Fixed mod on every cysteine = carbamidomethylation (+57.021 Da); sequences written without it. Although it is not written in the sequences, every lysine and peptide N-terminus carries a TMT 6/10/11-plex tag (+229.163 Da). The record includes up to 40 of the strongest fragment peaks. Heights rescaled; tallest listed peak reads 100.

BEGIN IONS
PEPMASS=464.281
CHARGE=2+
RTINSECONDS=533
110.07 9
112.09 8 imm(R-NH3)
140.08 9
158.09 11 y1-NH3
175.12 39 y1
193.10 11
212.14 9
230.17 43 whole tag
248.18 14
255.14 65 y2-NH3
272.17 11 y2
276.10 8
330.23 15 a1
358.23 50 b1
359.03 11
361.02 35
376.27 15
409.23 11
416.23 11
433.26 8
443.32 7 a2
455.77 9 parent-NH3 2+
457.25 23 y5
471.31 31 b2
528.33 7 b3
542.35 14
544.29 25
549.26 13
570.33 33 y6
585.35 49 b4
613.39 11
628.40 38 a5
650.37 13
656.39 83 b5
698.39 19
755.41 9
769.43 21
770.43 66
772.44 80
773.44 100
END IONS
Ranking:
  QIGGAPR 0.99
Explained intensity: 50%; Backbone bonds with an ion: 6 of 6; Source protein: AP-2 complex subunit alpha (CTHT_0005520, G0RY58); Location: 852-858; Protein's organism: Chaetomium thermophilum; Neutral mass: 926.547 Da; Order not shown by the fragments: none

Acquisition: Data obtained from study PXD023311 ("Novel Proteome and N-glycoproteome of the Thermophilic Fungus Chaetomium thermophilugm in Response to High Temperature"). Sample origin: Thermochaetoides thermophila. Sample conditions: strain: CGMCC 3.17990; material: mycelium; medium: CCM medium; time: 3 days growth; temperature: 30, 50 and 55 °C mixed in one TMT set; fraction: 14. Proteolytic enzyme: trypsin. Instrument: Q Exactive Plus (fragmentation by HCD).